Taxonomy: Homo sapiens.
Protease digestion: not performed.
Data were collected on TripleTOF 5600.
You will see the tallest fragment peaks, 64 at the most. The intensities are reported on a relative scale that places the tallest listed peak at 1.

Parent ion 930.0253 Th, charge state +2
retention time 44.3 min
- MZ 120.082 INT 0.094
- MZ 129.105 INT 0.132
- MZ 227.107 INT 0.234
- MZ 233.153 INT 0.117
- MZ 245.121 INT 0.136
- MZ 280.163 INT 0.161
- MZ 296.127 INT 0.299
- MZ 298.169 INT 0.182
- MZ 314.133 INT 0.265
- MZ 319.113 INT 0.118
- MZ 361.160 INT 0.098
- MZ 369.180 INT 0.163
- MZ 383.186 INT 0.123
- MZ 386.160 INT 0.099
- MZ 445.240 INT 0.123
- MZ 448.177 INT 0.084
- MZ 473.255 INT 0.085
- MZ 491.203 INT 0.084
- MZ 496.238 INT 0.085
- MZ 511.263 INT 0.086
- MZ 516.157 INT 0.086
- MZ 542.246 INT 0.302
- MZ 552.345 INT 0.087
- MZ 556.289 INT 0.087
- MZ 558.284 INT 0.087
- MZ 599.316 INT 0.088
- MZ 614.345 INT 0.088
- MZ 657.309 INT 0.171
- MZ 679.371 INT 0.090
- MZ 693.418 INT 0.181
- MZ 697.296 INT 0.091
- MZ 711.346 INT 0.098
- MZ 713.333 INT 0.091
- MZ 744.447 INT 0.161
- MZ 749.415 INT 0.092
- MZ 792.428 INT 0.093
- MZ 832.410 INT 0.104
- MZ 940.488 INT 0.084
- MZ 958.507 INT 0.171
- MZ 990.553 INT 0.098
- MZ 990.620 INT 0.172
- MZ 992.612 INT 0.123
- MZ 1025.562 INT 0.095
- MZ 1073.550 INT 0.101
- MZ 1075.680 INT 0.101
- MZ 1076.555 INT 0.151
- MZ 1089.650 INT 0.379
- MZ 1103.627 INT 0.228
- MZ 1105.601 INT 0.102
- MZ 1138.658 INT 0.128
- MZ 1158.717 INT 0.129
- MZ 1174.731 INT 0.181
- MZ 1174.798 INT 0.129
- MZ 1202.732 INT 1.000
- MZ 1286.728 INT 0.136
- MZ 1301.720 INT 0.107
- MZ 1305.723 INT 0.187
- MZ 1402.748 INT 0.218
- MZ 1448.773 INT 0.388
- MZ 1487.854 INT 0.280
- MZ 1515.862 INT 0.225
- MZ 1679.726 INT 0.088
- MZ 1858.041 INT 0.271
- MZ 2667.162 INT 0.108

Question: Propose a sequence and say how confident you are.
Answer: LPSIFYLRIVPSEVEP [0.99]

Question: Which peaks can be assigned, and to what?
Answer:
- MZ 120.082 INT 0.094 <immonium F>
- MZ 129.105 INT 0.132 <?>
- MZ 227.107 INT 0.234 <y2-H2O>
- MZ 233.153 INT 0.117 <?>
- MZ 245.121 INT 0.136 <y2>
- MZ 280.163 INT 0.161 <b3-H2O>
- MZ 296.127 INT 0.299 <int. PSE-H2O>
- MZ 298.169 INT 0.182 <b3>
- MZ 314.133 INT 0.265 <int. PSE>
- MZ 319.113 INT 0.118 <?>
- MZ 361.160 INT 0.098 <?>
- MZ 369.180 INT 0.163 <?>
- MZ 383.186 INT 0.123 <?>
- MZ 386.160 INT 0.099 <?>
- MZ 445.240 INT 0.123 <int. PSIF>
- MZ 448.177 INT 0.084 <?>
- MZ 473.255 INT 0.085 <?>
- MZ 491.203 INT 0.084 <?>
- MZ 496.238 INT 0.085 <?>
- MZ 511.263 INT 0.086 <int. SIFY>
- MZ 516.157 INT 0.086 <?>
- MZ 542.246 INT 0.302 <y5-H2O>
- MZ 552.345 INT 0.087 <b9++>
- MZ 556.289 INT 0.087 <?>
- MZ 558.284 INT 0.087 <?>
- MZ 599.316 INT 0.088 <?>
- MZ 614.345 INT 0.088 <?>
- MZ 657.309 INT 0.171 <y6>
- MZ 679.371 INT 0.090 <?>
- MZ 693.418 INT 0.181 <?>
- MZ 697.296 INT 0.091 <?>
- MZ 711.346 INT 0.098 <?>
- MZ 713.333 INT 0.091 <?>
- MZ 744.447 INT 0.161 <?>
- MZ 749.415 INT 0.092 <b13-H2O++>
- MZ 792.428 INT 0.093 <?>
- MZ 832.410 INT 0.104 <?>
- MZ 940.488 INT 0.084 <?>
- MZ 958.507 INT 0.171 <?>
- MZ 990.553 INT 0.098 <b8>
- MZ 990.620 INT 0.172 <?>
- MZ 992.612 INT 0.123 <?>
- MZ 1025.562 INT 0.095 <y9>
- MZ 1073.550 INT 0.101 <?>
- MZ 1075.680 INT 0.101 <a9>
- MZ 1076.555 INT 0.151 <?>
- MZ 1089.650 INT 0.379 <?>
- MZ 1103.627 INT 0.228 <b9>
- MZ 1105.601 INT 0.102 <?>
- MZ 1138.658 INT 0.128 <y10>
- MZ 1158.717 INT 0.129 <?>
- MZ 1174.731 INT 0.181 <a10>
- MZ 1174.798 INT 0.129 <?>
- MZ 1202.732 INT 1.000 <b10>
- MZ 1286.728 INT 0.136 <?>
- MZ 1301.720 INT 0.107 <y11>
- MZ 1305.723 INT 0.187 <?>
- MZ 1402.748 INT 0.218 <?>
- MZ 1448.773 INT 0.388 <y12>
- MZ 1487.854 INT 0.280 <a13>
- MZ 1515.862 INT 0.225 <b13>
- MZ 1679.726 INT 0.088 <?>
- MZ 1858.041 INT 0.271 <?>
- MZ 2667.162 INT 0.108 <?>

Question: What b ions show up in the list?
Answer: b3, b8, b9, b10 and b13.

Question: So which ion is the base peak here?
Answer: Ion b10 is the peak at m/z 1202.732: the first 10 residues (LPSIFYLRIV), charge 1+.